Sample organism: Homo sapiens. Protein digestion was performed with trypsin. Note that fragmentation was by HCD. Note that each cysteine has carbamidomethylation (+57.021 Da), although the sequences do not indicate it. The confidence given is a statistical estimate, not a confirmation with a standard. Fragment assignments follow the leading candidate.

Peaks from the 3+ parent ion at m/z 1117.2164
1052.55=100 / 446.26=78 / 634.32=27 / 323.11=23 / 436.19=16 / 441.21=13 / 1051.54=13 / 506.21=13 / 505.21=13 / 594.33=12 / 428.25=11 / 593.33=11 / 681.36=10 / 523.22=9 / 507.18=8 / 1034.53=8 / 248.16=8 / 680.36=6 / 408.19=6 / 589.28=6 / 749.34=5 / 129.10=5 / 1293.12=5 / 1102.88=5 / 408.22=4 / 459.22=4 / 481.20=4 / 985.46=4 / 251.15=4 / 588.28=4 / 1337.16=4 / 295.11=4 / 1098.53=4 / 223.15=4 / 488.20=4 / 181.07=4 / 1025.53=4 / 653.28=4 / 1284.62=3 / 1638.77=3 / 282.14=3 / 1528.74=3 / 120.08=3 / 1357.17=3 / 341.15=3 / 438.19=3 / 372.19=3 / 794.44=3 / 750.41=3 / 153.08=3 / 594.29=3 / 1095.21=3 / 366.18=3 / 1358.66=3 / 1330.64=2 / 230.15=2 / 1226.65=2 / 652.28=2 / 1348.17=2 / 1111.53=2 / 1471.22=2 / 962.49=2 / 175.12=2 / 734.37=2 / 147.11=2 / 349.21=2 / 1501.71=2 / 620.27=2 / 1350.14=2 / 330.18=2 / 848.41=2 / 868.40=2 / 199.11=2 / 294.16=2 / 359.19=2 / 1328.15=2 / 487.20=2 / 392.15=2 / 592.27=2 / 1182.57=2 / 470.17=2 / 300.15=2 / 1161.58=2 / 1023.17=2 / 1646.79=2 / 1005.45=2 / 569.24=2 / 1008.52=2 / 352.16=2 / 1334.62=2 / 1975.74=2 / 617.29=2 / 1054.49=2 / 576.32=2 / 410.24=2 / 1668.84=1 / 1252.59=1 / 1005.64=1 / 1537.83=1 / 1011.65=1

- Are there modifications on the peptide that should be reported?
  Yes, the peptide bears carbamylation on the N-terminus.

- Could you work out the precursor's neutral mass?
  3348.627 Da, from (m/z − 1.00728) × 3.

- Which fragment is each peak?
  - 120.08: Imm-F
- 129.10: y1-H2O
- 147.11: y1
- 153.08: a1
- 181.07: b1
- 294.16: b2
- 408.22: y3
- 617.29: y5-NH3
- 634.32: y5
- 749.34: y6
- 848.41: y7
- 985.46: y8
- 1111.53: p-NH3³⁺
- 1226.65: y10
- 1252.59: b11-NH3
- 1284.62: y22-NH3²⁺
- 1293.12: y22²⁺
- 1348.17: y23-H2O²⁺
- 1350.14: b23-NH3²⁺
- 1357.17: y23²⁺
- 1358.66: b23²⁺
- 1471.22: y25²⁺
- 1501.71: y12
- 1528.74: b26²⁺
- 1638.77: y13

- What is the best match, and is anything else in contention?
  {"[Carbamyl]-HLDDLKGTFAQLSELHCDKLHVDPENFK": "99%"}

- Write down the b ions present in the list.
  b1, b2, b23 and b26.

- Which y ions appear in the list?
  y1, y3, y5, y6, y7, y8, y10, y12, y13, y22, y23 and y25.

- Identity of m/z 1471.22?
  m/z 1471.22 = y25²⁺; the last 25 residues (DLKGTFAQLSELHCDKLHVDPENFK), charge 2+.